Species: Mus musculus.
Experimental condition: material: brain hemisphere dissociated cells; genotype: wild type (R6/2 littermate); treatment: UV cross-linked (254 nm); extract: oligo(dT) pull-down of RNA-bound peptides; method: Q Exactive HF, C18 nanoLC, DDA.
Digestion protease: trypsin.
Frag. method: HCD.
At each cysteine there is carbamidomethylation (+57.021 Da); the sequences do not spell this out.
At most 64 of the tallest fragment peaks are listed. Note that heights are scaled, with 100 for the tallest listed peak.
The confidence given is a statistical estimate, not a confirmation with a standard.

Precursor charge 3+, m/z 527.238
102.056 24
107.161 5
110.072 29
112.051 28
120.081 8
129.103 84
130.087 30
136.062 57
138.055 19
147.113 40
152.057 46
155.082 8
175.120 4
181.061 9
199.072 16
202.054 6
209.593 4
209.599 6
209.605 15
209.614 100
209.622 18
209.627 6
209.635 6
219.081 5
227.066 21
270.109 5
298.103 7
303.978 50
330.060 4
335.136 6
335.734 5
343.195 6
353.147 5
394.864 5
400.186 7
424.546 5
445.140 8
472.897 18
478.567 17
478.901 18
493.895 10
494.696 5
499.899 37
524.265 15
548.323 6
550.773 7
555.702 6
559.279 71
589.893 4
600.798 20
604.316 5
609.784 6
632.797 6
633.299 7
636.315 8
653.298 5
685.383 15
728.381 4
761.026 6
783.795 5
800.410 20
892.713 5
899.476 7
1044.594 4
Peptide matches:
- EDAM(ox)AM(ox)VDHCLKK - very high, 99%
Modifications: oxidation on M4 and oxidation on M6
Molecular formula: C63H106N18O23S3
Theoretical neutral mass: 1578.6840 Da
Bond coverage: 7 of 12
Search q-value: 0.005
Neutral mass: 1578.692 Da
Residues whose order the peaks leave open: E1-A3, A5-M6, C10-K12
Matched peaks: 147.113 -> y1+ | 548.323 -> y4+ | 685.383 -> y5+ | 343.195 -> y5++ | 800.410 -> y6+ | 899.476 -> y7+ | 559.279 -> y9++ | 632.797 -> y10++ | 129.103 -> y1-H2O+ | 130.087 -> y1-NH3+ | 600.798 -> y10-CH4SO++ | 227.066 -> b2-H2O+ | 298.103 -> b3-H2O+ | 445.140 -> b4-H2O+ | 102.056 -> a1+ | 110.072 -> immonium H | 633.299 -> y10++ isotope